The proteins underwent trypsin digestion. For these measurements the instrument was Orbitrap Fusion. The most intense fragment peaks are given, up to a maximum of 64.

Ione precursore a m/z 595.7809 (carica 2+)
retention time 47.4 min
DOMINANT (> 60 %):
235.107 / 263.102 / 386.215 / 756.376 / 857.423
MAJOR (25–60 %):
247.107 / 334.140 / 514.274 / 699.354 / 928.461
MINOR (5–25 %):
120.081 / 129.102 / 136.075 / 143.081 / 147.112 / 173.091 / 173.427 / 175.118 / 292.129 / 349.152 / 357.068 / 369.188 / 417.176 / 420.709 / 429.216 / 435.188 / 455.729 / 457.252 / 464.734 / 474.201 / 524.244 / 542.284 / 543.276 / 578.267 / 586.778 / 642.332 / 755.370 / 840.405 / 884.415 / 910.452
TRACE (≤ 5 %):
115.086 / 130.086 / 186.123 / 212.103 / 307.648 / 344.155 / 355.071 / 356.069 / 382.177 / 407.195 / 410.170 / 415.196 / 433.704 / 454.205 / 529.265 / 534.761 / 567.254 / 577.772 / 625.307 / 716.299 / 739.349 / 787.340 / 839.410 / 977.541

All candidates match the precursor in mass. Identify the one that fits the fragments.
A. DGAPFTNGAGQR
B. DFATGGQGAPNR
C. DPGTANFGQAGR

Chosen: B (DFATGGQGAPNR).

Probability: 99%
Peak annotations:
120.081  imm. F
173.091  int(AT)
175.118  y1
212.103  int(PN)
235.107  a2
263.102  b2
334.140  b3
344.155  int(TGGQ)
369.188  y3-NH3
386.215  y3
407.195  a4
417.176  b4-H2O
429.216  y9 2+
435.188  b4
455.729  y10-H2O 2+
457.252  y4
464.734  y10 2+
474.201  b5-H2O
514.274  y5
529.265  y11-H2O 2+
586.778  parent-H2O 2+
625.307  y6-NH3
642.332  y6
699.354  y7
716.299  b8-H2O
739.349  y8-NH3
756.376  y8
787.340  b9-H2O
839.410  y9-H2O
857.423  y9
910.452  y10-H2O
928.461  y10